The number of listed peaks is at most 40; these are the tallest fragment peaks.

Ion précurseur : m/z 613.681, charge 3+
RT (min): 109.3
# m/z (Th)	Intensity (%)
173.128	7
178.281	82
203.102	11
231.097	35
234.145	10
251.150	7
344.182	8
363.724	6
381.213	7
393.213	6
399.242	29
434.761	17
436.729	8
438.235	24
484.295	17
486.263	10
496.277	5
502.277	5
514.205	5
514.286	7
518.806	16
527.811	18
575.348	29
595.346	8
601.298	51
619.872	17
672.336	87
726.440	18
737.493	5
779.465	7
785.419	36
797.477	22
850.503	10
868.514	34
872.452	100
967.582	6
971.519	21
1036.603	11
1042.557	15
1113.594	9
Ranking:
  TELGLVLAAVSIAYGFSK [high]
Molecular formula: C86H139N19O25; Bonds covered: 13 of 17; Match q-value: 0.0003; Protein match: Glycerol-3-phosphate transporter (glpT, P37948); Residues: 63-80
Marked peaks:
872.452,y8
672.336,y6
601.298,y5
785.419,y7
231.097,b2
868.514,b9
438.235,y4
797.477,b8
971.519,y9
726.440,b7
1042.557,y10
203.102,a2
1036.603,b11-H2O
850.503,b9-H2O
234.145,y2
486.263,y9^2
1113.594,y11
595.346,b6-H2O
344.182,b3
436.729,y8^2
514.286,b5
779.465,b8-H2O
381.213,y3
393.213,y7^2
967.582,b10
496.277,b5-H2O

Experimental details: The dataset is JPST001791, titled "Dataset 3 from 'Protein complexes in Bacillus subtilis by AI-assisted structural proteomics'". Source species: Bacillus subtilis subsp. subtilis str. 168. Recorded for this sample: strain: 168; material: cells, soluble proteome; treatment: in-cell crosslinking with DSSO; extract: crosslinked peptides enriched by cation exchange and size exclusion chromatography. Enzymatic digestion was performed using trypsin. The peptides were measured on Orbitrap Fusion Lumos.